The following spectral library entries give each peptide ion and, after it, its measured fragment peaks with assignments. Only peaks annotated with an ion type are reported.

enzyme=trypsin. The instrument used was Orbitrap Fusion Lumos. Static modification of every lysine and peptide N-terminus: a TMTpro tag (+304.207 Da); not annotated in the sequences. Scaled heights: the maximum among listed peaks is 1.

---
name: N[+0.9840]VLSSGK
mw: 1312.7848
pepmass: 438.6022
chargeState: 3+
m_z: [305.213, 420.240, 451.319, 508.340, 519.308, 595.375, 632.393, 682.406, 701.418, 719.430]
rel_int: [0.243, 0.568, 0.474, 0.579, 1.000, 0.191, 0.229, 0.109, 0.117, 0.063]
assignment: ["cleaved tag", "b1", "y1", "y2", "b2", "y3", "b3", "y4", "b4-H2O", "b4"]
Confidence: 99%

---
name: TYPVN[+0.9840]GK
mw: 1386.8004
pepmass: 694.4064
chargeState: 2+
m_z: [305.214, 406.262, 451.319, 508.341, 541.330, 551.314, 569.325, 623.367, 685.400, 737.449, 765.446, 819.487, 880.470, 982.549]
rel_int: [0.305, 0.614, 0.738, 1.000, 0.159, 0.100, 0.629, 0.529, 0.167, 0.135, 0.203, 0.763, 0.573, 0.216]
assignment: ["cleaved tag", "b1", "y1", "y2", "a2", "b2-H2O", "b2", "y3", "precursor-H2O^2", "a4", "b4", "y5", "b5", "y6"]
Confidence: 99%

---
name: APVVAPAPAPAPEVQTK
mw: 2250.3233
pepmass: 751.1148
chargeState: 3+
m_z: [169.097, 227.102, 266.149, 305.213, 337.187, 376.251, 395.192, 451.318, 503.296, 552.366, 572.372, 587.341, 671.441, 680.422, 742.476, 910.567, 1005.588, 1173.678]
rel_int: [0.278, 0.179, 0.145, 0.229, 0.279, 0.655, 0.108, 0.490, 0.425, 0.437, 0.534, 0.114, 0.569, 0.287, 1.000, 0.243, 0.359, 0.198]
assignment: ["int(AP)", "int(PE)", "int(PAP)", "cleaved tag", "int(APAP)", "b1", "int(PAPE)", "y1", "y6^2", "y2", "b3", "y8^2", "b4", "y3", "b5", "b7", "y6", "y8"]
Confidence: 99%